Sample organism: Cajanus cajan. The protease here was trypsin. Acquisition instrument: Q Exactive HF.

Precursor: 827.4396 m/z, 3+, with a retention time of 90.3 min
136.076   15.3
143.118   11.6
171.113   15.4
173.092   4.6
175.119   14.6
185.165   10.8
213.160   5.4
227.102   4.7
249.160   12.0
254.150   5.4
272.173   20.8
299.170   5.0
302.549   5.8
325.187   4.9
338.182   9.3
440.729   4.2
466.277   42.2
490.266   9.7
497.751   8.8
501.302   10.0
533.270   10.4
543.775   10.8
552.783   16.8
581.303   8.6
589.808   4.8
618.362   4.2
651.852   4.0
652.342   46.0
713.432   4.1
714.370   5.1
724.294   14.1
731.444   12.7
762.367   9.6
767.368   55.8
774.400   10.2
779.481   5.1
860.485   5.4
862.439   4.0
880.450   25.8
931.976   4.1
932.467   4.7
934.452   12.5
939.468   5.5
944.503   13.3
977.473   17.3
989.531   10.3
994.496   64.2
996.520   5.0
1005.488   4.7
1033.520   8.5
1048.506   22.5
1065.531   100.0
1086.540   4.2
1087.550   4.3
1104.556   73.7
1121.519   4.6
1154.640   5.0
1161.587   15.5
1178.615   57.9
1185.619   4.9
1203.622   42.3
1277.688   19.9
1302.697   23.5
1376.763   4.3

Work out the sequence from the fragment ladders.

Precursor at m/z 827.4396 and 3+, hence neutral mass 2479.297 Da.

Stepping through the y ions from the C-terminus, beginning from water plus a proton (19.018):
y1 175.119: +156.101 = R
y2 338.182: +163.063 = Y
y3 466.277: +128.095 = K
y4 581.303: +115.026 = D
y5 652.342: +71.039 = A
y6 767.368: +115.026 = D
y7 880.450: +113.082 = L/I
y8 994.496: +114.046 = N
y9 1065.531: +71.035 = A
y10 1178.615: +113.084 = L/I
y11 1277.688: +99.073 = V
y12 1376.763: +99.075 = V
From: last y ion; to: whole peptide (MH+); difference: 1103.54 = an unassigned stretch

Reading the b ions from the N-terminus, with a proton (1.007) as the start:
b2 171.113: +170.106 = a gap consistent with A + V, or G + L/I
b? 490.266: +319.153 = a gap consistent with R + Y
b? 618.362: +128.096 = K
b? 731.444: +113.082 = L/I
b? 860.485: +129.041 = E
b? 989.531: +129.046 = E
b? 1104.556: +115.025 = D
b? 1203.622: +99.066 = V
b? 1302.697: +99.075 = V

Combined: <170.106><319.153>KLEEDVVLANLDADKYR. These steps give only the mass of each gap. L is written for L/I.

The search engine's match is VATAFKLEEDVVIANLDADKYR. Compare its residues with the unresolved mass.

170.106 = VA (calculated 170.106)
319.153 = TAF (calculated 319.153)
The peptide's calculated mass is 2479.296 Da.

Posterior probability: 99%
Marked peaks:
- Imm-Y, 136.08
- a2, 143.12
- b2, 171.11
- int AT, 173.09
- y1, 175.12
- int VI-CO, 185.17
- int VI, 213.16
- b3-H2O, 254.15
- int IAN, 299.17
- b4-H2O, 325.19
- y2, 338.18
- y7^2, 440.73
- y3, 466.28
- b5, 490.27
- y8^2, 497.75
- y9^2, 533.27
- b10-H2O^2, 543.78
- b10^2, 552.78
- y4, 581.30
- y10^2, 589.81
- b6, 618.36
- b12^2, 651.85
- y5, 652.34
- b7-H2O, 713.43
- b7, 731.44
- y6, 767.37
- b8, 860.49
- y7-H2O, 862.44
- y7, 880.45
- y16^2, 931.98
- y8-NH3, 977.47
- b9, 989.53
- y8, 994.50
- y9-NH3, 1048.51
- y9, 1065.53
- b10-H2O, 1086.54
- b10-H2O 13C, 1087.55
- b10, 1104.56
- y10-NH3, 1161.59
- y10, 1178.62
- b11-H2O, 1185.62
- b11, 1203.62
- y11, 1277.69
- b12, 1302.70
- y12, 1376.76